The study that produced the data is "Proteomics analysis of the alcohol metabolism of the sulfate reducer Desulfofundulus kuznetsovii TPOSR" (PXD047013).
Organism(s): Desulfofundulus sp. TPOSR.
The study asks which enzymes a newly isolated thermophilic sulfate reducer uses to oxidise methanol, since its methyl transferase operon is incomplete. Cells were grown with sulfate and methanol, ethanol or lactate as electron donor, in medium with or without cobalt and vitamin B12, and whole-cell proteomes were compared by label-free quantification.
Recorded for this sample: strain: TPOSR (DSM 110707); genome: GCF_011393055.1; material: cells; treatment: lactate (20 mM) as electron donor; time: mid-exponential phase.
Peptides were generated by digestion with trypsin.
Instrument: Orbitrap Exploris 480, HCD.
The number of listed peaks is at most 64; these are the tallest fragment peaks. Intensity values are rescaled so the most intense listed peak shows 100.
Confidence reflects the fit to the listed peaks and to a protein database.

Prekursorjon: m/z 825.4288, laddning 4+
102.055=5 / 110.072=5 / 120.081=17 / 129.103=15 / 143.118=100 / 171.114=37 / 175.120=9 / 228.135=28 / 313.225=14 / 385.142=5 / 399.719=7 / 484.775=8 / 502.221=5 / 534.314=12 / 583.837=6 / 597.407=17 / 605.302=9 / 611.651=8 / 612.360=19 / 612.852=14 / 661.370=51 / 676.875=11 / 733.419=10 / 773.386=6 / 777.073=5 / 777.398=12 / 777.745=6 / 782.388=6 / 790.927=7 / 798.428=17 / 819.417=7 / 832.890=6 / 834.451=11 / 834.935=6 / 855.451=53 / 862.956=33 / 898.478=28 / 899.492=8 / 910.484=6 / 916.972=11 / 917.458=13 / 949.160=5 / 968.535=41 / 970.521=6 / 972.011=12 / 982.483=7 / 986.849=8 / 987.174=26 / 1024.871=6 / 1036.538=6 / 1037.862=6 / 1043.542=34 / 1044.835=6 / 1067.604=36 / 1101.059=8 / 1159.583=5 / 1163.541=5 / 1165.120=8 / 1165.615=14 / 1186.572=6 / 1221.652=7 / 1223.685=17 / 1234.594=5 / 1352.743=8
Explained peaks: y1 +R (175.120), y5 (661.370), y6 +H (798.428), y6(2+) (399.719), y7 +G (855.451), y8 +L (968.535), y8(2+) (484.775), y9 +V (1067.604), y9(2+) (534.314), y10(2+) +V (583.837), y11 +G (1223.685), y11(2+) (612.360), y12 +E (1352.743), y12(2+) (676.875), y13(2+) +L (733.419), y14(2+) +D (790.927), y15(2+) +S (834.451), y16(2+) +G (862.956), y17(2+) +A (898.478), y18(2+) +F (972.011), y19(2+) +E (1036.538), y20(2+) +E (1101.059), y21(2+) +K (1165.120), y21(3+) (777.073), y22(2+) +I (1221.652), y24(3+) +WT (910.484), y26(3+) +ND (986.849), y28(3+) +GL (1043.542), b2 +AV (171.114), b3 +G (228.135), b9 (970.521), b17(2+) (917.458), a2 (143.118), immonium E (102.055), immonium H (110.072), immonium F (120.081), y21(2+) M+1 (1165.615)
Interpretation: AVGLNDWTIKEEFAGSDLEGVVLGHPFIER, probability 99%
Calculated mass: 3297.6670 Da
Precursor mass error: +5.8 ppm
Bond coverage: 23 of 29
Protein: Isoleucine--tRNA ligase (ileS, A0A1M6CHS0)
Precursor neutral mass: 3297.686 Da